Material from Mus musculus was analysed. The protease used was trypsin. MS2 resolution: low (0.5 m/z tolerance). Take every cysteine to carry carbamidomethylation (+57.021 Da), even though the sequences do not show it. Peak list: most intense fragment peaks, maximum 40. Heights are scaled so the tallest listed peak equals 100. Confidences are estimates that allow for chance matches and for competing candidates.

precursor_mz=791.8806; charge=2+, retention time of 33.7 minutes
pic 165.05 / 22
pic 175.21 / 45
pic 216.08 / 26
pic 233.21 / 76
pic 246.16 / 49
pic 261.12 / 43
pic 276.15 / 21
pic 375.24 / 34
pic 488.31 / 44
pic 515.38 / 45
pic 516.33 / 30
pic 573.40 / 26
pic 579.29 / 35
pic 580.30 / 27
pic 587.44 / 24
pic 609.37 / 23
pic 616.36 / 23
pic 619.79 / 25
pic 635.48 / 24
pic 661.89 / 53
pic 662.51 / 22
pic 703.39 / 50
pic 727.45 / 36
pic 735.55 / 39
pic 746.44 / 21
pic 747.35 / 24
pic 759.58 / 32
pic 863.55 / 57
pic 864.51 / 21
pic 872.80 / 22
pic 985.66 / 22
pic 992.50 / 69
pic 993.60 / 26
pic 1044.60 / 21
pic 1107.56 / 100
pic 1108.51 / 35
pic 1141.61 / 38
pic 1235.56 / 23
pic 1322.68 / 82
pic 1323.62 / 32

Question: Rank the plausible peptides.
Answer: {"LFSQDECSKIEAR": "99%"}

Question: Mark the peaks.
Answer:
175.21 y1+
233.21 a2+
246.16 y2+
261.12 b2+
375.24 y3+
488.31 y4+
573.40 b5-H2O+
609.37 y10-H2O++
616.36 y5+
661.89 y11++
703.39 y6+
735.55 y12++
863.55 y7+
864.51 y7+ 13C
992.50 y8+
993.60 y8+ 13C
1107.56 y9+
1108.51 y9+ 13C
1235.56 y10+
1322.68 y11+
1323.62 y11+ 13C